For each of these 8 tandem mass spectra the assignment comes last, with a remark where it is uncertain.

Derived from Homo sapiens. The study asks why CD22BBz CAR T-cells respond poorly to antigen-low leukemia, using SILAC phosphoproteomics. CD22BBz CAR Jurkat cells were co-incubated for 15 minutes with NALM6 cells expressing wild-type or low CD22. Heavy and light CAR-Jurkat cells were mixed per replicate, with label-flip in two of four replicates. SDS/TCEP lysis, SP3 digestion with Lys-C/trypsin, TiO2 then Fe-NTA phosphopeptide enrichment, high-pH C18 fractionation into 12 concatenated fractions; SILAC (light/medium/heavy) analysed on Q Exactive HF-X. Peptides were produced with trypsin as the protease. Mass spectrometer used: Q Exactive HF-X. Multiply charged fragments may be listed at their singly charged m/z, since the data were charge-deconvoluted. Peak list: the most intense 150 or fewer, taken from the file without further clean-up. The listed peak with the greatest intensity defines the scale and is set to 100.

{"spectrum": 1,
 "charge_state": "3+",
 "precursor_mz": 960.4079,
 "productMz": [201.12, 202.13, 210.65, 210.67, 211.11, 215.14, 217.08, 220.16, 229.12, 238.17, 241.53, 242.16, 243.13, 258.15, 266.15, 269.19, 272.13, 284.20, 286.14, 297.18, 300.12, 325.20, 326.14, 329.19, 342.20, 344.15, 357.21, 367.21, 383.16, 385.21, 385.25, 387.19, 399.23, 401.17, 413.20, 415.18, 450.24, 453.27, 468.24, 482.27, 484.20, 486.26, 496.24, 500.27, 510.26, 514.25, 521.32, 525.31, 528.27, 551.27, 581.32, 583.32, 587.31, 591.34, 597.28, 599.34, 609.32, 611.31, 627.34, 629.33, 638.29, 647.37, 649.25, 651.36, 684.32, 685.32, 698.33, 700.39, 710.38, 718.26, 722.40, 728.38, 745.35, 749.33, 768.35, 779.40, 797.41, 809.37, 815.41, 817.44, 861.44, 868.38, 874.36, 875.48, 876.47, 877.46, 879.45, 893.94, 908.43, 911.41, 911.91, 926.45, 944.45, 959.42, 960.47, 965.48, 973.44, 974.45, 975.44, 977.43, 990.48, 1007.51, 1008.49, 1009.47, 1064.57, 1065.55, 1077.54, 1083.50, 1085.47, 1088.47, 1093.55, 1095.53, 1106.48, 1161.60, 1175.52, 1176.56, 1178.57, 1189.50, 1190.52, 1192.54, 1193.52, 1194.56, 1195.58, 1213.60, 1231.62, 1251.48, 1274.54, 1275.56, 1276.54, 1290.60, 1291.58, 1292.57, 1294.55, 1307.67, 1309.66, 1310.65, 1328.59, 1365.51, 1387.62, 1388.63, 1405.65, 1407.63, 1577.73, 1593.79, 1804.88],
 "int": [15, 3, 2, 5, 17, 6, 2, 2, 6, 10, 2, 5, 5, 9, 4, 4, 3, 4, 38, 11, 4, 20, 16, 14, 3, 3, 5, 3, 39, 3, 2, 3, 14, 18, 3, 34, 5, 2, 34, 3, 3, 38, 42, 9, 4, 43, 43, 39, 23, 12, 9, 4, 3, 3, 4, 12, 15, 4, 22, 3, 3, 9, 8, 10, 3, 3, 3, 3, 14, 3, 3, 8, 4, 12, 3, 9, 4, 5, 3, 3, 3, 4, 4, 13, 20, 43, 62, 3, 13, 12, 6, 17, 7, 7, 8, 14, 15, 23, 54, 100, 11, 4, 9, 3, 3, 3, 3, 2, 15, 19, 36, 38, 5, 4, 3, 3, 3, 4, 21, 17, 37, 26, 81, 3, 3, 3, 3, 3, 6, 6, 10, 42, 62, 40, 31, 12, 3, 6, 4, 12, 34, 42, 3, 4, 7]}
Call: DSGQWHYFDDNSVS[Phospho]PVNENQIESK[Label:2H(4)] (very low, 20%); alternatively DSGQWHYFDDNS[Phospho]VSPVNENQIESK[Label:2H(4)] (very low, 5%); alternatively anything else (medium, 75%)
Localization is not certain.
Explained peaks for the first candidate:
220.16 → y2-H2O
238.17 → y2
367.21 → y3
591.34 → y5-NH3
718.26 → b12-NH3^2
722.40 → y6
749.33 → y13-NH3^2
874.36 → b7
965.48 → y8
1064.57 → y9
1161.60 → y10
1251.48 → b10
1328.59 → y11
1365.51 → b11

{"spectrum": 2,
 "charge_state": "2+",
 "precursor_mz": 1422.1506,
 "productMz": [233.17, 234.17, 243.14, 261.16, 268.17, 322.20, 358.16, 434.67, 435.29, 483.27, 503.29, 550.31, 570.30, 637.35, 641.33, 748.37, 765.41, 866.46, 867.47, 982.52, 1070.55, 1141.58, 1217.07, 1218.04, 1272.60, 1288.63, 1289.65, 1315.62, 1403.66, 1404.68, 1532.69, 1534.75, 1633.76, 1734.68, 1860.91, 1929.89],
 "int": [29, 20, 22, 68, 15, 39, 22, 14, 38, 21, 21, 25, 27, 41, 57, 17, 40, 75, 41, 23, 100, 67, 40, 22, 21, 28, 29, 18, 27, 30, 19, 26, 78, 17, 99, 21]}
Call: IAQPSM[Oxidation]TAS[Phospho]PQTEEFFDLIASSQSR[Label:13C(6)] (medium, 65%); alternatively IAQPS[Phospho]M[Oxidation]TASPQTEEFFDLIASSQSR[Label:13C(6)] (very low, 15%); alternatively IAQPSM[Oxidation]T[Phospho]ASPQTEEFFDLIASSQSR[Label:13C(6)] (very low, 10%)
Localization is not certain.
Protein: G-protein-signaling modulator 1 (GPSM1, Q86YR5); Protein's organism: Homo sapiens
Explained peaks for the first candidate:
268.17 → y2
483.27 → y4
570.30 → y5
641.33 → y6
982.52 → y9
1217.07 → y22-H3PO4^2
1534.75 → y13
1860.91 → y16
1929.89 → y17-H3PO4

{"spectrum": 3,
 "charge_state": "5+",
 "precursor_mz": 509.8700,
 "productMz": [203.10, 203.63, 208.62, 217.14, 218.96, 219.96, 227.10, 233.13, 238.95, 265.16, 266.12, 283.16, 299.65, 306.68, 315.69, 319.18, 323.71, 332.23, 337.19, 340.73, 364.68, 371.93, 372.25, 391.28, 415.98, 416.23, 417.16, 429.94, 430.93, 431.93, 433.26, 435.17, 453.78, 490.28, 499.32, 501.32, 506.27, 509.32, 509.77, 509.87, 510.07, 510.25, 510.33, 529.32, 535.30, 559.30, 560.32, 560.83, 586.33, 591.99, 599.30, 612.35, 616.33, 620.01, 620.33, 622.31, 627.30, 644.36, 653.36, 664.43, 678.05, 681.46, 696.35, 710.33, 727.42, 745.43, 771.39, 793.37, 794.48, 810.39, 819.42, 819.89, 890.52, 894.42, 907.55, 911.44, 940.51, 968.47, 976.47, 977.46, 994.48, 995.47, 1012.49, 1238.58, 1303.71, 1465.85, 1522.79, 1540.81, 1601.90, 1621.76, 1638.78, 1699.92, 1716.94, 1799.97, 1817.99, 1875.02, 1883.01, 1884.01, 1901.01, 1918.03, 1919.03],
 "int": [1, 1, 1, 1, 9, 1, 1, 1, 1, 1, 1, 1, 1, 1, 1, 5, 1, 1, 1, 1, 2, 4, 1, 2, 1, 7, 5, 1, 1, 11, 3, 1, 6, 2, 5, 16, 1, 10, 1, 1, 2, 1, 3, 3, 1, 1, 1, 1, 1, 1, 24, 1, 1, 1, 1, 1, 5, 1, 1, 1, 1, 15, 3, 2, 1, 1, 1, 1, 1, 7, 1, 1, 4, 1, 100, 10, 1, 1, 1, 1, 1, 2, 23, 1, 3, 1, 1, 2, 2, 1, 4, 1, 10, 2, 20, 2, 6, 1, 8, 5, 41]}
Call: SR[Label:13C(6)]S[Phospho]PITTNHR[Label:13C(6)]PSPDPEQR[Label:13C(6)]PLR[Label:13C(6)] (fairly high, 85%); alternatively anything else (very low, 15%)
Bond coverage: 11 of 20; Protein: Transcription factor ETV6 (ETV6, P41212); Protein's organism: Homo sapiens
Explained peaks:
203.10 → internal-TT
208.62 → b4-H3PO4^2
227.10 → internal-PE
233.13 → b2-NH3
265.16 → b5-H3PO4^2
315.69 → b6-H3PO4^2
319.18 → b3-H3PO4
364.68 → b6^2
391.28 → y3
416.23 → b4-H3PO4
417.16 → b3
490.28 → p-H3PO4^5
501.32 → internal-QR[Label:13C(6)]PL
506.27 → p-H2O^5
509.87 → p^5
510.07 → p^5 isotope
529.32 → b5-H3PO4
560.32 → y9^2
599.30 → a5
627.30 → b5
664.43 → y5-NH3
678.05 → y17^3
681.46 → y5
710.33 → b6-H2O
727.42 → internal-PEQR[Label:13C(6)]PL
819.89 → b14^2
890.52 → y7-NH3
907.55 → y7
1303.71 → y11
1465.85 → y12
1540.81 → b14-H3PO4
1621.76 → b14-NH3
1638.78 → b14
1699.92 → y14-NH3
1716.94 → y14
1799.97 → y15-H2O
1817.99 → y15
1901.01 → y16-H2O
1919.03 → y16

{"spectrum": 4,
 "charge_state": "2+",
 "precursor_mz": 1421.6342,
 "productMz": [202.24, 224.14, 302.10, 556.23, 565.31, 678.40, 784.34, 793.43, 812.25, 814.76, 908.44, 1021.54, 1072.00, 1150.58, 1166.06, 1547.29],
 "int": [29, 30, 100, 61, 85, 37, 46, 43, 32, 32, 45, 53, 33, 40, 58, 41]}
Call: DGELPVEDDIDLS[Phospho]DVELDDLGK[Label:2H(4)]DEL (fairly high, 90%)
Bond coverage: 6 of 24; Protein: Protein disulfide-isomerase A6 (PDIA6, Q15084); Protein's organism: Homo sapiens
Explained peaks:
302.10 → b3
556.23 → internal-PVEDD
565.31 → y5
678.40 → y6
793.43 → y7
1021.54 → y9
1150.58 → y10

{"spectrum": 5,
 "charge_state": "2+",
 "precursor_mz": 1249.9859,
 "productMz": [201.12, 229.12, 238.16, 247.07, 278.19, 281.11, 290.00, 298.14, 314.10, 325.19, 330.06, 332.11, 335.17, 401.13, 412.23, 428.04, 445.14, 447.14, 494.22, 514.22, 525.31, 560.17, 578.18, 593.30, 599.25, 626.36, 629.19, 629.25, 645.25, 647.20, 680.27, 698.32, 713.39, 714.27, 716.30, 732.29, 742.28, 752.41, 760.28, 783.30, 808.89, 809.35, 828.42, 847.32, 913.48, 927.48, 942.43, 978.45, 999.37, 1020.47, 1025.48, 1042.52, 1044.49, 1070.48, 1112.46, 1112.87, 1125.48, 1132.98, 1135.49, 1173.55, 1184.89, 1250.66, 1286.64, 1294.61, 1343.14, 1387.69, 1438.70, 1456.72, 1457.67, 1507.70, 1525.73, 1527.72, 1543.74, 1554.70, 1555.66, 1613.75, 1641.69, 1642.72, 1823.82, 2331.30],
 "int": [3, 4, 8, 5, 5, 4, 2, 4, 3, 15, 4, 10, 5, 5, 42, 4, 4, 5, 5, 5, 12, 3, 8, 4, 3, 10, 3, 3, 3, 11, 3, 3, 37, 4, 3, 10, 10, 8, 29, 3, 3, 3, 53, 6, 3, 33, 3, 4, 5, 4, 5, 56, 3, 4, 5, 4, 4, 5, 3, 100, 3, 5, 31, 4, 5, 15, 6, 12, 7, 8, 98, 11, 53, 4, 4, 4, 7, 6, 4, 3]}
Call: MDSEDS[Phospho]ISS[Phospho]TIMDVDSTISSGR[Label:13C(6)] (fairly high, 95%)
Bond coverage: 15 of 21; Protein: Zinc finger protein AEBP2 (AEBP2, Q6ZN18); Protein's organism: Homo sapiens
Explained peaks:
201.12 → internal-IS
238.16 → y2
247.07 → b2
314.10 → internal-DSE-H2O
325.19 → y3
332.11 → internal-DSE
412.23 → y4
445.14 → b4-H2O
447.14 → internal-DSED
525.31 → y5
560.17 → b5-H2O
578.18 → b5
626.36 → y6
647.20 → b6-H3PO4
713.39 → y7
760.28 → b7-H3PO4
828.42 → y8
847.32 → b8-H3PO4
927.48 → y9
1025.48 → y10-NH3
1042.52 → y10
1135.49 → y21-H3PO4^2
1173.55 → y11
1286.64 → y12
1387.69 → y13
1456.72 → y14-H3PO4
1543.74 → y15-H3PO4
1554.70 → y14
1823.82 → y17-H3PO4

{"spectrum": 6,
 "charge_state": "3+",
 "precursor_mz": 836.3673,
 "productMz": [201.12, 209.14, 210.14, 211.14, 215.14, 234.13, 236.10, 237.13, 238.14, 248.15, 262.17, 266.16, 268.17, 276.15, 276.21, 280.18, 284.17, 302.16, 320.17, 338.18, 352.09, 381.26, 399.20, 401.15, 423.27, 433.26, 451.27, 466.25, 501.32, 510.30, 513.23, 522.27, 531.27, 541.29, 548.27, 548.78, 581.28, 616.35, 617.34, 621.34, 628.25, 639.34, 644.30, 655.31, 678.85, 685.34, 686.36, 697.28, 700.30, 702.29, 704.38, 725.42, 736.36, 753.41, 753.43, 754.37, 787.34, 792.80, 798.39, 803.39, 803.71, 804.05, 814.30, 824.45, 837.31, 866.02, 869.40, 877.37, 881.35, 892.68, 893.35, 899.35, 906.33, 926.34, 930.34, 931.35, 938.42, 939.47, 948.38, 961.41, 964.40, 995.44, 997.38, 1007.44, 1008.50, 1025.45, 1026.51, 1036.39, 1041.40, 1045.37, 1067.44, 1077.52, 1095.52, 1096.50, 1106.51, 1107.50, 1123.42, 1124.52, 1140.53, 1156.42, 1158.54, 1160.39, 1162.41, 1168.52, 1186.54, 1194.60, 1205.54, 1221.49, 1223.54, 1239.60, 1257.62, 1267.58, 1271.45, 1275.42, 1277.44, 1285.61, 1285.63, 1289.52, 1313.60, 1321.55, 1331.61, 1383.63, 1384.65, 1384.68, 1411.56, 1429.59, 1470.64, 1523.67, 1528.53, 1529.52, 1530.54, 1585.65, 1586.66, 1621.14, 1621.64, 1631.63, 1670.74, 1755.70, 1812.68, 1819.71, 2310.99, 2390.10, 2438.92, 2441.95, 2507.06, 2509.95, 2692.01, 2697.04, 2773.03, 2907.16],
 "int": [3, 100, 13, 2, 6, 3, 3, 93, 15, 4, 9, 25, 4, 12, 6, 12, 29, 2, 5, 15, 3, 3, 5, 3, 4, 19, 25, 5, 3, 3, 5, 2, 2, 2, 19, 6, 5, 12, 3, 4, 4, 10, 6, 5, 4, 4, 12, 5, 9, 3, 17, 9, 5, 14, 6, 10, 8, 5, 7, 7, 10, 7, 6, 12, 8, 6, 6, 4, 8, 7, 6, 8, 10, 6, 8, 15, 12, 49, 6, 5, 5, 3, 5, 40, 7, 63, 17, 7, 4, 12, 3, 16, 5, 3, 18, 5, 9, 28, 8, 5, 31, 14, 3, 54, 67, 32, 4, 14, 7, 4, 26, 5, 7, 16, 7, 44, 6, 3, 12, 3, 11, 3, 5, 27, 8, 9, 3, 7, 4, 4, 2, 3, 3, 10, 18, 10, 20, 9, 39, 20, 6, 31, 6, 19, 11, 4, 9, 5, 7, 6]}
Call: R[Label:13C(6)]LPQDHADSC[Carbamidomethyl]VVSS[Phospho]DDEELSR[Label:13C(6)] (high, 99%)
Bond coverage: 17 of 20; Protein: E3 ubiquitin-protein ligase RNF4 (RNF4, P78317); Protein's organism: Homo sapiens
Explained peaks:
268.17 → y2
276.21 → b2
320.17 → y5^2
381.26 → y3
501.32 → b4
510.30 → y4
513.23 → y9-H3PO4^2
616.35 → b5
621.34 → y5-H2O
639.34 → y5
725.42 → a6
736.36 → b13^2
753.41 → b6
754.37 → y6
803.71 → p-H3PO4^3
824.45 → b7
869.40 → y7
877.37 → b15^2
938.42 → y8-H3PO4
939.47 → b8
1008.50 → b9-H2O
1025.45 → y9-H3PO4
1026.51 → b9
1036.39 → y8
1123.42 → y9
1124.52 → y10-H3PO4
1158.54 → a10
1168.52 → b10-H2O
1186.54 → b10
1257.62 → a11
1267.58 → b11-H2O
1285.61 → b11
1321.55 → y11
1383.63 → y12-H3PO4
1384.68 → b12
1470.64 → y13-H3PO4

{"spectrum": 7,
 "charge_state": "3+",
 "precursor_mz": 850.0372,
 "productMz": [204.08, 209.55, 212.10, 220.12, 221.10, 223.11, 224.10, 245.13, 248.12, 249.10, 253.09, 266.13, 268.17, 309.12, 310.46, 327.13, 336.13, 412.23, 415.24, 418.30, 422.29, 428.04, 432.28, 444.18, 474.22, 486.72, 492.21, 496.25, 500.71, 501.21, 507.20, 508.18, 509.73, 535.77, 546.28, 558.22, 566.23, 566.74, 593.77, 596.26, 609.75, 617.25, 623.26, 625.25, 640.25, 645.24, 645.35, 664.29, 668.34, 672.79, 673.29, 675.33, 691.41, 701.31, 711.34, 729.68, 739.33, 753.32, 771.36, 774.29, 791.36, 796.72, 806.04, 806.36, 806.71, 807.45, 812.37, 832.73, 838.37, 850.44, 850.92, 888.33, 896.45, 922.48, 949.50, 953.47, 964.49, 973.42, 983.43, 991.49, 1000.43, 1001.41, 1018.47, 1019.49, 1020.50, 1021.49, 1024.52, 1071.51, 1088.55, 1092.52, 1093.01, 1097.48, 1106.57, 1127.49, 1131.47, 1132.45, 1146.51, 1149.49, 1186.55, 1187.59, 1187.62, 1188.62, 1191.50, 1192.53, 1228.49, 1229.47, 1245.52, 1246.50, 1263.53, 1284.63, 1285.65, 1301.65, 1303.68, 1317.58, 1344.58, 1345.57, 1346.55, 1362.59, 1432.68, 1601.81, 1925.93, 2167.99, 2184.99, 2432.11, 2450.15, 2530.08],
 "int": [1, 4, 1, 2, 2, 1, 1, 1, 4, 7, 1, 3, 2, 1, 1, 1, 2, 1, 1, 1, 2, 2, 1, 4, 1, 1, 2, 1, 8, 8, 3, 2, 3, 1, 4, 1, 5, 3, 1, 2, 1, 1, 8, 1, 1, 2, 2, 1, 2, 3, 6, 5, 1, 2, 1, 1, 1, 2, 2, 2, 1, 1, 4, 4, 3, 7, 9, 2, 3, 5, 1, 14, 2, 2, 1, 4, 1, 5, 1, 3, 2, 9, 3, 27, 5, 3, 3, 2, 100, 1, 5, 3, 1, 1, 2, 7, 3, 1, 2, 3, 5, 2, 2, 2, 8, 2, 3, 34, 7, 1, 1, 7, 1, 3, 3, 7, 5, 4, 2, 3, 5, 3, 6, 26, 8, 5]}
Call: QHSGDHENLMNVPS[Phospho]DK[Label:2H(4)]EMFSR[Label:13C(6)] (high, 99%)
Bond coverage: 10 of 20; Protein: Phosphoprotein associated with glycosphingolipid-enriched microdomains 1 (PAG1, Q9NWQ8); Protein's organism: Homo sapiens
Explained peaks:
245.13 → internal-LM
248.12 → b2-H2O
249.10 → b2-NH3
253.09 → internal-DH
266.13 → b2
268.17 → y2
336.13 → b3-NH3
415.24 → y3
444.18 → b8-H2O^2
496.25 → y8-H3PO4^2
500.71 → b9-H2O^2
501.21 → b9-NH3^2
507.20 → b5-H2O
508.18 → b5-NH3
546.28 → y4
566.23 → b10-H2O^2
566.74 → b10-H2O^2 isotope
593.77 → y9^2
623.26 → b11-H2O^2
645.24 → b6-NH3
672.79 → b12-H2O^2
673.29 → b12-NH3^2
675.33 → y5
774.29 → b7-NH3
807.45 → y6
888.33 → b8-NH3
922.48 → y7
991.49 → y8-H3PO4
1000.43 → b9-H2O
1001.41 → b9-NH3
1088.55 → y9-H3PO4
1093.01 → y19-H3PO4^2
1131.47 → b10-H2O
1132.45 → b10-NH3
1149.49 → b10
1187.62 → y10-H3PO4
1188.62 → y10-H3PO4 isotope
1245.52 → b11-H2O
1246.50 → b11-NH3
1263.53 → b11
1301.65 → y11-H3PO4
1344.58 → b12-H2O
1345.57 → b12-NH3
1362.59 → b12
1925.93 → y16-H3PO4
2184.99 → y19-H3PO4

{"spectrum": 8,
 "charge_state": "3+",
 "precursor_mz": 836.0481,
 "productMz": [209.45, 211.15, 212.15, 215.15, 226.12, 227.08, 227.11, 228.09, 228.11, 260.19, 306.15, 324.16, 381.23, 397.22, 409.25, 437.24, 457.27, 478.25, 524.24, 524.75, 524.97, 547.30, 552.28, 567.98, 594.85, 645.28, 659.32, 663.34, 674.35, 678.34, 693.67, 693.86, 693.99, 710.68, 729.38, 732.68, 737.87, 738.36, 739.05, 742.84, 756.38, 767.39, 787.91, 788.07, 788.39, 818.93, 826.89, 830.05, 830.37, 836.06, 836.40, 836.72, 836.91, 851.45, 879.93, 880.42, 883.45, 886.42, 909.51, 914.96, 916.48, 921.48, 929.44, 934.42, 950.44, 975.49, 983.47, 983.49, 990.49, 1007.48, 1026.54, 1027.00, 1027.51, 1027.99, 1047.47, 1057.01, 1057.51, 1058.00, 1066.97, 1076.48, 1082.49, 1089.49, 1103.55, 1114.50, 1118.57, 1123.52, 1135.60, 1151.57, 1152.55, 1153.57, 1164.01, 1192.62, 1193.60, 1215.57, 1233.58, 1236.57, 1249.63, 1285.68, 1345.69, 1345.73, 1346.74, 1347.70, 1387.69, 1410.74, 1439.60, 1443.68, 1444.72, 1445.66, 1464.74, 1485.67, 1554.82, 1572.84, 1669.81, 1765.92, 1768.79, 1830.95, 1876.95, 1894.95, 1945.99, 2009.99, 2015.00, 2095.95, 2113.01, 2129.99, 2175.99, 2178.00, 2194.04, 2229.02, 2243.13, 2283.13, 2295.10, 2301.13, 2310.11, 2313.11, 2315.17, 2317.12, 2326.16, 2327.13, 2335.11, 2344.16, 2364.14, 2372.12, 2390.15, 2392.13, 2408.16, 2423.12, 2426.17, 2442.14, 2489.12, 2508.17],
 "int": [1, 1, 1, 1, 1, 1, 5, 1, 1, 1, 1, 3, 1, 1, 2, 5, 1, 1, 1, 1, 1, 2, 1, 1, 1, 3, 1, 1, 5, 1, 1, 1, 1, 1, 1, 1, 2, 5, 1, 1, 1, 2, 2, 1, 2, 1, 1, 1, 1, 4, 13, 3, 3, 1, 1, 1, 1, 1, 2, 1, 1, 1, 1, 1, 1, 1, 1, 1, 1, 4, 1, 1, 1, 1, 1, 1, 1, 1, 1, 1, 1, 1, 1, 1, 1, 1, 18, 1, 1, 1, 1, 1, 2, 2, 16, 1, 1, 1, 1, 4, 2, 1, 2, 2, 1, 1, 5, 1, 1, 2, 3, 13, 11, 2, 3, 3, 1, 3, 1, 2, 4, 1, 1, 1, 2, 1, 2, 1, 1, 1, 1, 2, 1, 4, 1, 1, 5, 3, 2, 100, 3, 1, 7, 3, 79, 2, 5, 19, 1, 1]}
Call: T[Phospho]LDSDEER[Label:13C(6)]PR[Label:13C(6)]PAPPDWSHM[Oxidation]R[Label:13C(6)] (low, 45%); alternatively TLDS[Phospho]DEER[Label:13C(6)]PR[Label:13C(6)]PAPPDWSHM[Oxidation]R[Label:13C(6)] (very low, 35%); alternatively anything else (very low, 20%)
Localization is not certain.
Protein: HIRA-interacting protein 3 (HIRIP3, Q9BW71); Protein's organism: Homo sapiens
Explained peaks for the first candidate:
524.24 → y8^2
737.87 → y12^2
818.93 → y13^2
830.05 → p-H2O^3
830.37 → p-NH3^3
883.45 → y14^2
934.42 → b8-H3PO4
983.47 → y8-CH4SO
1047.47 → y8
1114.50 → b19-H3PO4^2
1151.57 → y10-CH4SO
1193.60 → b10-H3PO4
1215.57 → y10
1410.74 → y12-CH4SO
1765.92 → y14
1768.79 → b15
1830.95 → y15-CH4SO
1876.95 → y15-H2O
1894.95 → y15
1945.99 → y16-CH4SO
2009.99 → y16
2194.04 → y18-H2O